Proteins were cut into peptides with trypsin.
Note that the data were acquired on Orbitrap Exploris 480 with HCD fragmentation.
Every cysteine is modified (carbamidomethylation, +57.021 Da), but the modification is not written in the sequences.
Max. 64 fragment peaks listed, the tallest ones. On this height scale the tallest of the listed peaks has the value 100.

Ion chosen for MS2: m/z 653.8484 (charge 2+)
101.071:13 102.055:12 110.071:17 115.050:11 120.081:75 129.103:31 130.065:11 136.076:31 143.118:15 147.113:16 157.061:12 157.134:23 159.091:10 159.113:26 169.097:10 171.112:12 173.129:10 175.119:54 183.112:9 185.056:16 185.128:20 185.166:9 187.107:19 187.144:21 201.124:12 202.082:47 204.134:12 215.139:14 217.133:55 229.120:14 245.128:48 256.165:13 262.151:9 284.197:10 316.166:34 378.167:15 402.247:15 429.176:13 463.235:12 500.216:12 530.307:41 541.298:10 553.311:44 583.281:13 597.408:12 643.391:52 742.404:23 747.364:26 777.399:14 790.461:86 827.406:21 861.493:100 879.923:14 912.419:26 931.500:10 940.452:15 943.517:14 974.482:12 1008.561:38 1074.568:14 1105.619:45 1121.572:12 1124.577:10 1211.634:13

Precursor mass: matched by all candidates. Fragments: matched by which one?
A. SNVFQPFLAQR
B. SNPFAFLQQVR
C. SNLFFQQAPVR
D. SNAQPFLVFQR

(B)
Per candidate, the matched b and y ions number 4 for A, 11 for B, 4 for C and 4 for D.

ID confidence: 0.99
Matched peaks: 861.493 y7 | 790.461 y6 | 120.081 imm(F) | 217.133 internal PF-CO | 175.119 y1 | 643.391 y5 | 245.128 internal PF | 202.082 b2 | 1105.619 y9 | 553.311 y9 2+ | 530.307 y4 | 1008.561 y8 | 316.166 internal PFA | 185.056 b2-NH3 | 402.247 y3 | 777.399 b7 | 101.071 imm(Q) | 429.176 b4-NH3 | 463.235 internal PFAF | 500.216 b5-NH3